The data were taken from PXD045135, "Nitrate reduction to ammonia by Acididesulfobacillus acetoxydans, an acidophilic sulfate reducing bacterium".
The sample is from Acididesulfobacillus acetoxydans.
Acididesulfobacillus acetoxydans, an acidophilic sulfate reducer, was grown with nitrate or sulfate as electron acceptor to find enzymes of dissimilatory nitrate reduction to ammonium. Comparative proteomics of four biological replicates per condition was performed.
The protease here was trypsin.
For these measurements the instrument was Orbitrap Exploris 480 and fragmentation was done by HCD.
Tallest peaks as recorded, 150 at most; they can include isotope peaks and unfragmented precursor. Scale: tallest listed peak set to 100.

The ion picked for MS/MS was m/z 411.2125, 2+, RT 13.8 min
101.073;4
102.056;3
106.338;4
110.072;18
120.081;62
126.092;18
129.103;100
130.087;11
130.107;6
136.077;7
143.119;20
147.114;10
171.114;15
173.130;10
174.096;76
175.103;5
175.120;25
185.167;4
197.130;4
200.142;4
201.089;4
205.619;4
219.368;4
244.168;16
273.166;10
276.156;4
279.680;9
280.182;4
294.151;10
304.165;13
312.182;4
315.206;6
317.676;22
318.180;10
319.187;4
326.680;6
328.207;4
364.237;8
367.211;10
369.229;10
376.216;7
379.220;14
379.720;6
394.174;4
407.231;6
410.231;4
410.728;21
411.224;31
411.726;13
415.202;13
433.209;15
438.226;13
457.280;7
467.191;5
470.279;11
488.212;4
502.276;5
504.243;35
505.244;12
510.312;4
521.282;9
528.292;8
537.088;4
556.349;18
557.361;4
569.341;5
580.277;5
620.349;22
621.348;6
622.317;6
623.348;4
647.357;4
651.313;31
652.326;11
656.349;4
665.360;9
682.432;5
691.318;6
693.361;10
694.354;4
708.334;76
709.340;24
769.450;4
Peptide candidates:
  LGFAEER, probability 99%
Molecular formula: C36H56N10O12 | Error: +3.1 ppm | Source protein: Acetyltransferase (DEACI_0230, A0A8S0W591) | Residues: 147-153 | Protein's organism: Acididesulfobacillus acetoxydans | Stretches of unproven order: none
Fragment annotation:
708.334: y6
120.081: Imm-F
504.243: y4
651.313: y5
175.120: y1
709.340: y6 isotope
143.119: a2
171.114: b2
433.209: y3
304.165: y2
505.244: y4 isotope
102.056: Imm-E
Probably co-isolated: VLDHSLVTPPR, 3+, precursor 411.91. Ions: y3 369.229, y5 569.341, b6 665.360, y6 682.432